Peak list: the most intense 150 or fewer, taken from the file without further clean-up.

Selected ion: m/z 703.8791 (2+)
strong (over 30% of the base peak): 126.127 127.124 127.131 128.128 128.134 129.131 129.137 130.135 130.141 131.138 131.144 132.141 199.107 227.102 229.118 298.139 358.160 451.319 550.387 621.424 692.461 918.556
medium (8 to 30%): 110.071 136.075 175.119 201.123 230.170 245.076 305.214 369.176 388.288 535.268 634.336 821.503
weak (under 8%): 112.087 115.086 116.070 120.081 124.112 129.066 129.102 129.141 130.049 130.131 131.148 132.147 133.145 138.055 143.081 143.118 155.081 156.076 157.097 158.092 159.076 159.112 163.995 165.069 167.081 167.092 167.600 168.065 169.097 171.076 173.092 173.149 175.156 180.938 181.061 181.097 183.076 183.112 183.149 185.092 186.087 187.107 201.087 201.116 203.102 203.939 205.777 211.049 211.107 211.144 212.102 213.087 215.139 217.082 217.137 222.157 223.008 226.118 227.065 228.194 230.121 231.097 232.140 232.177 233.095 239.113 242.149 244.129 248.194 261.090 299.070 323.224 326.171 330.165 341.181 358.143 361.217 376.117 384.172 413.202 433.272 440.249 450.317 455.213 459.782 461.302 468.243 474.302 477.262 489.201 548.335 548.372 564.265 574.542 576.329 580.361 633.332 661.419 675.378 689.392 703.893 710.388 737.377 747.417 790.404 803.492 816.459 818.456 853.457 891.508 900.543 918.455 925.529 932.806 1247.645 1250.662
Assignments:
451.319  y1
127.131  reporter
229.118  b2
126.127  reporter
130.141  reporter
128.128  reporter
550.387  y2
130.135  reporter
358.160  b3
127.124  reporter
227.102  PE internal
298.139  PEA internal
129.131  reporter
128.134  reporter
131.138  reporter
129.137  reporter
131.144  reporter
621.424  y3
692.461  y4
132.141  reporter
918.556  y6
199.107  PE-28 internal
245.076  DE internal
369.176  PEAA internal
201.123  a2
305.214  cleaved tag
821.503  y5
330.165  a3
376.117  DEM internal
803.492  y5-18
217.082  DE-28 internal
261.090  EM internal
459.782  y6(2+)
201.087  EA internal
358.143  EMP internal
115.086  AA-28 internal
233.095  EM-28 internal
468.243  PEAAV internal
129.141  reporter
230.121  b2+i
173.092  EA-28 internal
130.131  reporter
132.147  reporter
131.148  reporter
143.081  AA internal
900.543  y6-18
489.201  b4
227.065  DE-18 internal
211.107  b2-18
183.076  EA-18 internal
133.145  reporter
242.149  AAV internal
Top hit: IDEMPEAAVK[+304.2071], 99%
Molecular formula: C55[13C]7H104N12[15N]2O20S
Theoretical neutral mass: 1405.7448 Da
Explained intensity: 82%
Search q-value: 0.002
Protein: Hepatoma-derived growth factor (Hdgf, P51859)
Taxon: Mus musculus
Order not fixed by the main ion series: I1-D2

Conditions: Sample origin: Mus musculus. Experimental condition: material: chondrocytes; extract: total protein (unenriched); fraction: 10. The protease here was trypsin. Mass spectrometer used: Orbitrap Fusion Lumos.